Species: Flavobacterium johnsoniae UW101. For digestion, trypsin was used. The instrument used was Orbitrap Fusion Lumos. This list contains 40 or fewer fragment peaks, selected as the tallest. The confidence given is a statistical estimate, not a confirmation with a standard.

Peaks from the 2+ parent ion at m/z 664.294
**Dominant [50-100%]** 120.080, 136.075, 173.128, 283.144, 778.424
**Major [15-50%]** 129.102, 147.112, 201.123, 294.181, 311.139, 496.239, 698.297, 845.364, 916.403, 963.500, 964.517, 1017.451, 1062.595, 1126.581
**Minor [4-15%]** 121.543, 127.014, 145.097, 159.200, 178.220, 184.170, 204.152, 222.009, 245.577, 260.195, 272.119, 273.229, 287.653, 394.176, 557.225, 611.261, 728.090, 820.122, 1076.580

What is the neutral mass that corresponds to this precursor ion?
1326.573 Da, found by subtracting 1.00728 from the m/z and multiplying the difference by 2.

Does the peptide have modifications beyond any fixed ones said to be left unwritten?
Yes, as follows: deamidation on N7.

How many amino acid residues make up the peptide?
11 amino acid residues.

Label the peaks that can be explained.
147.112 y1+, 294.181 y2+, 496.239 y4+, 611.261 y5+, 698.297 y6+, 845.364 y7+, 916.403 y8+, 1017.451 y9+, 311.139 b2+, 129.102 y1-H2O+, 394.176 b3-H2O+, 283.144 a2+, 120.080 F immonium, 136.075 Y immonium

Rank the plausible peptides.
FYTAFSN(+0.98)SDFK
Confidence: 99%

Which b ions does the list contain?
b2.